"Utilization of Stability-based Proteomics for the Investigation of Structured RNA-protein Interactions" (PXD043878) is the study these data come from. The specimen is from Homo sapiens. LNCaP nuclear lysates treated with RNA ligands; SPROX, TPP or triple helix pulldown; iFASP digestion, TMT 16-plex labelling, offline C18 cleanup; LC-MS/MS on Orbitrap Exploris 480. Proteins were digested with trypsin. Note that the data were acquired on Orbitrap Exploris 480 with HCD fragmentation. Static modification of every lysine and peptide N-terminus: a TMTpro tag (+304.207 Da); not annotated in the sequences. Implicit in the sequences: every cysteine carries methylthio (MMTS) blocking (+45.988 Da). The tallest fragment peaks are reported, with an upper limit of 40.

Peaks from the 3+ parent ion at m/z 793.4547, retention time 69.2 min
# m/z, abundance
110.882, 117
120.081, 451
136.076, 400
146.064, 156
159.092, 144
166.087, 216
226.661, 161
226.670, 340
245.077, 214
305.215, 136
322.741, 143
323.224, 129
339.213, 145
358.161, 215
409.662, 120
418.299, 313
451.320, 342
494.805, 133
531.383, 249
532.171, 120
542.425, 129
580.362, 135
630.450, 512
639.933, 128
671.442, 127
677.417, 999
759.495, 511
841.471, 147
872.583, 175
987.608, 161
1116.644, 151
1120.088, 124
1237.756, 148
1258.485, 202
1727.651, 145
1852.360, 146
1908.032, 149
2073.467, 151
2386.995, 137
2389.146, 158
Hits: {"ILVELDETSQGLVPEK": "high"}
PTMs: only the fixed ones | Chemical formula: C94[13C]14H182N20[15N]4O34 | Calculated mass: 2377.3601 Da | Precursor mass error: -7.5 ppm | Intensity explained: 48% | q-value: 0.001
Marked peaks: 451.320 [y1], 580.362 [y2], 677.417 [y3], 339.213 [y3²⁺], 418.299 [b1], 531.383 [b2], 630.450 [b3], 759.495 [b4], 872.583 [b5], 987.608 [b6], 1116.644 [b7], 245.077 [internal DE], 358.161 [internal ELD], 305.215 [tag ion]